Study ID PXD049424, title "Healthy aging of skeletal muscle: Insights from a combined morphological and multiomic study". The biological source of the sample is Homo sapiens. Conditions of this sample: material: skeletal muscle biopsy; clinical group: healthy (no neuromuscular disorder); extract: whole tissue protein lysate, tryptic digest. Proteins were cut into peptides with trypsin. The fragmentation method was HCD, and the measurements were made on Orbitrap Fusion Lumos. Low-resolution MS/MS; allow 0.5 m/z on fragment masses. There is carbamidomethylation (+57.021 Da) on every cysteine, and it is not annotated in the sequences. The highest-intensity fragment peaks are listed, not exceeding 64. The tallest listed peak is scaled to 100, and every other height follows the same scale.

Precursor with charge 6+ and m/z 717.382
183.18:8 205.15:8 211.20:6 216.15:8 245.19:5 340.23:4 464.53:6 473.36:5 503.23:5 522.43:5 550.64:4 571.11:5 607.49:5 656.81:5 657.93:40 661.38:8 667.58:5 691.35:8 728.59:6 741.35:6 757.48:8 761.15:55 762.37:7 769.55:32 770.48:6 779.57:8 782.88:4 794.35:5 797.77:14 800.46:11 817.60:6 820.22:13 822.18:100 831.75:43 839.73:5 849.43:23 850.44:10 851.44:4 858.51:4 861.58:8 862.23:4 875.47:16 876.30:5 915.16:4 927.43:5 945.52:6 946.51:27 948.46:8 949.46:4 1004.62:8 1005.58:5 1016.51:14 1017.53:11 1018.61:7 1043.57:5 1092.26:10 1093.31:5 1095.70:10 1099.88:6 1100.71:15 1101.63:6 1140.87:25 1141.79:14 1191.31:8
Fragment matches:
b(2) 205.15
b(9)²⁺ 473.36
y(6) 691.35
y(21)³⁺ 761.15
y(8) 849.43
y(8) M+1 850.44
b(8) 858.51
y(24)³⁺ 875.47
b(9)-H2O 927.43
b(9) 945.52
y(9) 948.46
y(9) M+1 949.46
b(10) 1016.51
b(10) M+1 1017.53
y(19)²⁺ 1043.57
y(20)²⁺ 1092.26
b(11)-H2O or y(30)³⁺ 1095.70
y(21)²⁺ 1140.87
Suggested sequence: FGVSKPLESAPIIAEHPFVPPSAPTRPEVYHVSANAMSIR, 90%
Mods: none
Molecular formula: C196H304N52O55S
Calculated mass: 4298.2310 Da
Matched intensity: 30%
Protein: Titin (TTN, Q8WZ42)
Precursor neutral mass: 4298.248 Da
Residues the ladder does not order: F1-G2, V3-E8, P11-H16, P17-V19, S22-H31, S33-A34, N35-R40